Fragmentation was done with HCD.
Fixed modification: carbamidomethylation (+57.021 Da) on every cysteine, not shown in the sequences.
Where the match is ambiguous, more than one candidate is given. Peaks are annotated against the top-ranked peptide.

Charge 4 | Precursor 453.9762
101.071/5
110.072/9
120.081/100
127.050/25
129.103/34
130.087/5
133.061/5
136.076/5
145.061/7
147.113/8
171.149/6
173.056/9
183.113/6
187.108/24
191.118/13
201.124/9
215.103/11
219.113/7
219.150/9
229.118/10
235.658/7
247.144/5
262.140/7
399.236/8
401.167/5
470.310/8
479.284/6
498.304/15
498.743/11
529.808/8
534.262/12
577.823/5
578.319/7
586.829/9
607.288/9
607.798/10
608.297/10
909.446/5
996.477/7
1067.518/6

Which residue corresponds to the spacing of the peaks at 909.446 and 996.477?
The gap comes to 87.031. The residue that fits is serine (S), residue mass 87.032.

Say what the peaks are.
Imm-F 120.081 | y1-18 129.103 | y1-17 130.087 | a2 145.061 | y1 147.113 | b2 173.056 | y3-17^2+ 187.108 | int FA-28 191.118 | int DL-28 201.124 | int DV 215.103 | int FA 219.113 | int VF-28 219.150 | int DL 229.118 | int VF 247.144 | y2 262.140 | b4 401.167 | y9^2+ 498.743 | y10^2+ 534.262 | y5 607.288 | y11^2+ 607.798 | y11^2+ isotope 608.297 | y8 909.446 | y9 996.477 | y10 1067.518

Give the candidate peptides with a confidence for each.
- GDLDVVFASSSKCGKDK (0.99)